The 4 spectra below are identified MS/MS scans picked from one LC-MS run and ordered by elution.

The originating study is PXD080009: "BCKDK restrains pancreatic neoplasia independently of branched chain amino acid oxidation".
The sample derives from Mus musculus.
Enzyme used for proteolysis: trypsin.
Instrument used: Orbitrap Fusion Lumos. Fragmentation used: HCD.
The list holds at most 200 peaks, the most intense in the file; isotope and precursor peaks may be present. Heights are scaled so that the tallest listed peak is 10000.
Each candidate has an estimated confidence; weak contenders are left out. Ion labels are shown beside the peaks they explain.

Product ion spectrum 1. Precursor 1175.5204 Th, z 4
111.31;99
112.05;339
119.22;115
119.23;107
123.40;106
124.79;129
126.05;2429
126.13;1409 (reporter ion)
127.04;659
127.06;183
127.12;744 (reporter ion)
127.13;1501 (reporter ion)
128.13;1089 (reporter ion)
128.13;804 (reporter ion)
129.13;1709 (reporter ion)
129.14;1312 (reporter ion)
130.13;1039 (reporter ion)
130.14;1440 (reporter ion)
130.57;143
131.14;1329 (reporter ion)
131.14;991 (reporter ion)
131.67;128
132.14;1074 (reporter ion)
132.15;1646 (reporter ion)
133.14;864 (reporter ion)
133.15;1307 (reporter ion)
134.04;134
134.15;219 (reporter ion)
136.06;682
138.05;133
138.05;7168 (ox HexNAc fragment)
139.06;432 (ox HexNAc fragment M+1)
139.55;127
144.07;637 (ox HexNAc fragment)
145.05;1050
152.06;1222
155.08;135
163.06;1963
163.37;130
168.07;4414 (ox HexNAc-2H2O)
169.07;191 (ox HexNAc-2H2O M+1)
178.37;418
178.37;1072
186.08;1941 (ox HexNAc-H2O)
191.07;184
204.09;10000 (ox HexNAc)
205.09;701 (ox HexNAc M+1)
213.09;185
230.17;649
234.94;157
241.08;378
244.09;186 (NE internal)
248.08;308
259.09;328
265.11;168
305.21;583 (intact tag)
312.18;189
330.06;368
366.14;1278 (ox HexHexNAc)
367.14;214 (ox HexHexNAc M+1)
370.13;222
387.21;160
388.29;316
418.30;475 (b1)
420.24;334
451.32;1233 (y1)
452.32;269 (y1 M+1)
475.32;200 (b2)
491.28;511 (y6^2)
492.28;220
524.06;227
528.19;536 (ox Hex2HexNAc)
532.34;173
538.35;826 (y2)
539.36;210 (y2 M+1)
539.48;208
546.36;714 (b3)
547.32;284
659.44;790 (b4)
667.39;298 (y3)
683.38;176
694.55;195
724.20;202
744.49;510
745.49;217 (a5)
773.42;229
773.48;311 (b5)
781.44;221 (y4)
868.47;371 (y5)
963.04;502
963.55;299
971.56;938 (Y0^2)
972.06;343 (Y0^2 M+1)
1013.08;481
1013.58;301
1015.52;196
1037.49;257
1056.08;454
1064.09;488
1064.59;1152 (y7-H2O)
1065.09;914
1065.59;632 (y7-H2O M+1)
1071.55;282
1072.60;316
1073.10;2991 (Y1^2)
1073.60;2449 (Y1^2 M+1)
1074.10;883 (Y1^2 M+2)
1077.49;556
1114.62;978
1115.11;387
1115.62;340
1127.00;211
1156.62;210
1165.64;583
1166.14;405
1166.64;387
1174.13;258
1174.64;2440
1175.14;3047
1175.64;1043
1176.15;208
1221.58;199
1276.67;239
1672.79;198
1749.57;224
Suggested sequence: (tmtpro)-LGAINSTLSNESK(tmtpro) with an N-glycan of about 2757 Da, composition not settled (confidence 90%)

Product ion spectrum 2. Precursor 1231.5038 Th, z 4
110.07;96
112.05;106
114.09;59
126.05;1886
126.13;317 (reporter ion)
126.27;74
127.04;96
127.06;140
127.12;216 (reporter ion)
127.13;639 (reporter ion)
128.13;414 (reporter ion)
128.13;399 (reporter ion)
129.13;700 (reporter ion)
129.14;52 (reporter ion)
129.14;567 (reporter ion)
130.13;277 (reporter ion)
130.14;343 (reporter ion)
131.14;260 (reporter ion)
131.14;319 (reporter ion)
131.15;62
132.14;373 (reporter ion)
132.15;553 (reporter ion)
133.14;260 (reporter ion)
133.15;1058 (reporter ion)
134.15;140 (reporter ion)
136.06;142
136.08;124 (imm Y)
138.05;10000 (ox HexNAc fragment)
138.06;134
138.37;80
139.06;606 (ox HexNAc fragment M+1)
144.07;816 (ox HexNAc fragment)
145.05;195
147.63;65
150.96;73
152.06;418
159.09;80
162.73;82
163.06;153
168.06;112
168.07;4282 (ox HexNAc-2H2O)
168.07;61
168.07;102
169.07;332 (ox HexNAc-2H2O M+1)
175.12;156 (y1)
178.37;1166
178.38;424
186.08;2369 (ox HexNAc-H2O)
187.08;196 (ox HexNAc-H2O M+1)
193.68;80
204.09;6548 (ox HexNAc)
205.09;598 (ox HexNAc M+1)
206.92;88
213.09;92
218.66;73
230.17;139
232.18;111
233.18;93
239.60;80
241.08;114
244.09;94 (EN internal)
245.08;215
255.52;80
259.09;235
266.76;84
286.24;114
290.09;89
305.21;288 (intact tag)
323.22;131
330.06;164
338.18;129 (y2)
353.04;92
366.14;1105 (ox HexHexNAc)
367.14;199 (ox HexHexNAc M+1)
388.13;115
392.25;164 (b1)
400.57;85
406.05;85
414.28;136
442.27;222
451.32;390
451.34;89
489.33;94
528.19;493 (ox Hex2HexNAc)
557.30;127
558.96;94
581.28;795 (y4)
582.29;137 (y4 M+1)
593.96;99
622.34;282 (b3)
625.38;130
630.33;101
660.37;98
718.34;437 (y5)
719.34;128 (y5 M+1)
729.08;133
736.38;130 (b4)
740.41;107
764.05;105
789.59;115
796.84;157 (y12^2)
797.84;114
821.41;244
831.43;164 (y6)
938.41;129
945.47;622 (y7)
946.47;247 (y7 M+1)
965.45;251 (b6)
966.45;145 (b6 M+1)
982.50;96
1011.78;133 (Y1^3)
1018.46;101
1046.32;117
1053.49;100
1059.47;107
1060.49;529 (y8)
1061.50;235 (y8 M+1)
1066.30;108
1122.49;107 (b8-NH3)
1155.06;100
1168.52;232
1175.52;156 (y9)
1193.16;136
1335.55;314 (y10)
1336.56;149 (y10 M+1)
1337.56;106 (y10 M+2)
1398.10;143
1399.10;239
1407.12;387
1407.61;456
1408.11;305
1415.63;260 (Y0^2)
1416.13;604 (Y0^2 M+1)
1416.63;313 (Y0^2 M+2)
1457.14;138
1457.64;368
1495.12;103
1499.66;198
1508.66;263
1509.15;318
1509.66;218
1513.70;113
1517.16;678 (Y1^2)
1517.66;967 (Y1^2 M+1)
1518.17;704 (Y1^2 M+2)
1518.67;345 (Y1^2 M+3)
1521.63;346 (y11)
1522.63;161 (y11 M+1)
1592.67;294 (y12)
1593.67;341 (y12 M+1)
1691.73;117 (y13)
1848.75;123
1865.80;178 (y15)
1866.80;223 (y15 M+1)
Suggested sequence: (tmtpro)-STENNDSSVAWC(cam)DDNLHGWYR carrying about 2093 Da of N-glycan of unsettled composition (confidence 90%)

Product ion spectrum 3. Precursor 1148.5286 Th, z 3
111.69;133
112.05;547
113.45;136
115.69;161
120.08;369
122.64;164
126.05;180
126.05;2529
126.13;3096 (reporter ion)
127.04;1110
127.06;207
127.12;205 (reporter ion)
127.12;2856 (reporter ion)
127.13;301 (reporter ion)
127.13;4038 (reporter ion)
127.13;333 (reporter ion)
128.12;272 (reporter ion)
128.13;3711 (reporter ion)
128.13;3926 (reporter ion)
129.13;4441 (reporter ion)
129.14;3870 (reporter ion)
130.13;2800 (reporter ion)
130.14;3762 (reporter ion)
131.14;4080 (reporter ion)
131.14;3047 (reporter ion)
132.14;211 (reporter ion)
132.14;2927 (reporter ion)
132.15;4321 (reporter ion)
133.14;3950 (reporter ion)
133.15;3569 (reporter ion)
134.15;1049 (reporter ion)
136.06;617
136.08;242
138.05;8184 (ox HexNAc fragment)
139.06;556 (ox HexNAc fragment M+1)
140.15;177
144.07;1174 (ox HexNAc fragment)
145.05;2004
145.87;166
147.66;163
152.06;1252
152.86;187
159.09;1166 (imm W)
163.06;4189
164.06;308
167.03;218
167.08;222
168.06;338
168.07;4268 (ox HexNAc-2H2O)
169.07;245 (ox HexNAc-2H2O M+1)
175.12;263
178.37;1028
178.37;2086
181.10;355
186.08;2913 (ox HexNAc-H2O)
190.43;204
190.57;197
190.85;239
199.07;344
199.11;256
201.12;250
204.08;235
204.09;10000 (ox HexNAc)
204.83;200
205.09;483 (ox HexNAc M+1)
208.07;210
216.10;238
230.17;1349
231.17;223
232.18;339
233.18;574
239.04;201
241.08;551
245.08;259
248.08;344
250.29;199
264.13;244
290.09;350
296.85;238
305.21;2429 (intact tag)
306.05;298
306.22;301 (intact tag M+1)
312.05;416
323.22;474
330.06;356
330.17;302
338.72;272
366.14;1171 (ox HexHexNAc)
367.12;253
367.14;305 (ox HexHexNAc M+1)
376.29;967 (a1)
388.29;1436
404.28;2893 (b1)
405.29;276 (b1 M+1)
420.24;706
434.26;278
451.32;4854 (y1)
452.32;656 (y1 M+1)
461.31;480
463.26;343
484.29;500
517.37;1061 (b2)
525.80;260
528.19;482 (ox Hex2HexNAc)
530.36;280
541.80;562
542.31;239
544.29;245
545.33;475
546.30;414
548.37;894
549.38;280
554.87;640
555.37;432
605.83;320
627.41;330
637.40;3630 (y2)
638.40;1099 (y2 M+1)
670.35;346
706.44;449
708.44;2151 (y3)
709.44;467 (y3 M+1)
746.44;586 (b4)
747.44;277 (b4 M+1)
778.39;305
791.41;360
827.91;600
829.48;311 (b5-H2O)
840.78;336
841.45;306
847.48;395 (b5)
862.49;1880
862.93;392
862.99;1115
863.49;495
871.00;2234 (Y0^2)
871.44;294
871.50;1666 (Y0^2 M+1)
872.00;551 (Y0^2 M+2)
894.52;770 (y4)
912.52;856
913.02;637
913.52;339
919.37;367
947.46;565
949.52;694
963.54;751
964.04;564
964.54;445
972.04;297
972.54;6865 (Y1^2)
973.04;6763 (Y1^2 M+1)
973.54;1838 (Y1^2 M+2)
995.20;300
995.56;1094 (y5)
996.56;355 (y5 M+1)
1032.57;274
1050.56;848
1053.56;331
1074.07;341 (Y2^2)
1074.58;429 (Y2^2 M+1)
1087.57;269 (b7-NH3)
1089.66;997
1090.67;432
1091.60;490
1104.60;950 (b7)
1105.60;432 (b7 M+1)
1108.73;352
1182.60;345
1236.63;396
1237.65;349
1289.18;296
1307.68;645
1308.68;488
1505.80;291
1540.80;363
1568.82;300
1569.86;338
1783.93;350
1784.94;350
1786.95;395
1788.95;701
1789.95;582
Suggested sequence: (tmtpro)-VIN(HexNAc2Hex8)DTWAWK(tmtpro) (confidence 90%)

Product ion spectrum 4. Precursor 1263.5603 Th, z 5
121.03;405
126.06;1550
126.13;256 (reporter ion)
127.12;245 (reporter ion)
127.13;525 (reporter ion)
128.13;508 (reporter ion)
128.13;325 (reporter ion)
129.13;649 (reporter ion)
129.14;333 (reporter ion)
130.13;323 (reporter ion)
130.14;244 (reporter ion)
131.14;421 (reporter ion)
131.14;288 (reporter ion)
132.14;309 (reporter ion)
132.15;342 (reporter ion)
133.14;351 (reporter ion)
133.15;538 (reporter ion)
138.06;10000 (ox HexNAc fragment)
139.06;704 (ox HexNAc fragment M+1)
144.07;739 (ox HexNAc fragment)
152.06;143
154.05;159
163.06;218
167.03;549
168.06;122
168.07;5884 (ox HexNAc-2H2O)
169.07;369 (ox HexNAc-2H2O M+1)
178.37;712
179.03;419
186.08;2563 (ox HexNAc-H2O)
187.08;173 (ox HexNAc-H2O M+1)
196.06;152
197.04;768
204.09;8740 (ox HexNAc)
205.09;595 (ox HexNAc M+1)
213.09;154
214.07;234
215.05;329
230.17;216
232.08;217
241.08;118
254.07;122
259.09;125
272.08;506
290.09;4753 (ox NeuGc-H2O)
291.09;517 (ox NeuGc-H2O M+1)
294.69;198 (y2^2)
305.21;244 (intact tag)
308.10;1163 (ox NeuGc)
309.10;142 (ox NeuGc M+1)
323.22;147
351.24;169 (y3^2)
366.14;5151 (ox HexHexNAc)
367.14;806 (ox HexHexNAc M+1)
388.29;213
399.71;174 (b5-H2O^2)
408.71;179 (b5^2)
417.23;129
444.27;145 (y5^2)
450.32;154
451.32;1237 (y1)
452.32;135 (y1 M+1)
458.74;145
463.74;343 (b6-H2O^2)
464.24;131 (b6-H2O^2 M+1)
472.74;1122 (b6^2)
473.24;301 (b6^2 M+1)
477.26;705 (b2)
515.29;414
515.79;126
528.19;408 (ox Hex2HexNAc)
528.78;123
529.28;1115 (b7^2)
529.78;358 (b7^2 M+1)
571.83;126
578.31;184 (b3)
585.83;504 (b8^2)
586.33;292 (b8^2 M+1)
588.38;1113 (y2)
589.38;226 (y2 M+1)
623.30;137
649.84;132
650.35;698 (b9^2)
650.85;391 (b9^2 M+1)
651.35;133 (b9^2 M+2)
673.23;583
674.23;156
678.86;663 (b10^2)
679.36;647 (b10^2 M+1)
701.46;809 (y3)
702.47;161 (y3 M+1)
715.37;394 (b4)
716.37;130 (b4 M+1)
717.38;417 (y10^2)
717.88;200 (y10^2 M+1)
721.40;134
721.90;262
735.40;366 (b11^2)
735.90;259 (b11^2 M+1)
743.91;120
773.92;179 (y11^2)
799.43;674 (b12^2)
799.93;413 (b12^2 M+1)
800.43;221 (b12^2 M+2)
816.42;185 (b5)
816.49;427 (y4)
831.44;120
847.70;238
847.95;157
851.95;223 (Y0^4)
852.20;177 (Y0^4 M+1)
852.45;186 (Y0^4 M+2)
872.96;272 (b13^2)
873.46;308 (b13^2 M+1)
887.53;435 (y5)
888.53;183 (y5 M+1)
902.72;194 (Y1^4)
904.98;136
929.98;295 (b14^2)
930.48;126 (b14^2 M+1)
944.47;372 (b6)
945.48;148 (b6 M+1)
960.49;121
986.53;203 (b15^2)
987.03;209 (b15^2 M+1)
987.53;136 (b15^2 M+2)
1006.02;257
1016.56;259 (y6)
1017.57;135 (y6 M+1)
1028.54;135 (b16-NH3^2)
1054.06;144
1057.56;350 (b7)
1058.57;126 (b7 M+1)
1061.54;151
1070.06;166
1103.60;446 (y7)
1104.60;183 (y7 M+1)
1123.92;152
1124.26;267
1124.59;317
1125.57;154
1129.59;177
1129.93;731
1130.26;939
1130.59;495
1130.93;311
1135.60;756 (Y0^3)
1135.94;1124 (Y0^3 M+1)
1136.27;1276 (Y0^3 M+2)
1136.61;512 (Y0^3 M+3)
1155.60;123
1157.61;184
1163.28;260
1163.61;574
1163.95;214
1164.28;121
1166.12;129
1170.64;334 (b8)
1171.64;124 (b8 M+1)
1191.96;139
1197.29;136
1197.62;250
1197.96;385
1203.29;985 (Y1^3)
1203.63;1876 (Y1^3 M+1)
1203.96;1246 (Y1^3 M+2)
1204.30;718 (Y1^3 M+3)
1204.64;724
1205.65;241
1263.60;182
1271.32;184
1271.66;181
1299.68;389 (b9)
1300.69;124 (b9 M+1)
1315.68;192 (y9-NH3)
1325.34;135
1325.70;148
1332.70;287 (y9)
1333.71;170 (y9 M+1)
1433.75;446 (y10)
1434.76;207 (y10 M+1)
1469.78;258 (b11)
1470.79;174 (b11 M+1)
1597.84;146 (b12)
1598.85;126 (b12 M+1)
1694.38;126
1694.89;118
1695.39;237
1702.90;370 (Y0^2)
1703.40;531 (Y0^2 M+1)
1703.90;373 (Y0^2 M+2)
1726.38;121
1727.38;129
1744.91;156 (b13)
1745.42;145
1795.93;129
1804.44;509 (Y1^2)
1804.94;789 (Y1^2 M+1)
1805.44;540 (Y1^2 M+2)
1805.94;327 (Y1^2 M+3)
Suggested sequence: (tmtpro)-GDTHTQILEGLQFN(HexNAc5Hex6NeuGc3)LTQTSEADIHK(tmtpro) (confidence 90%)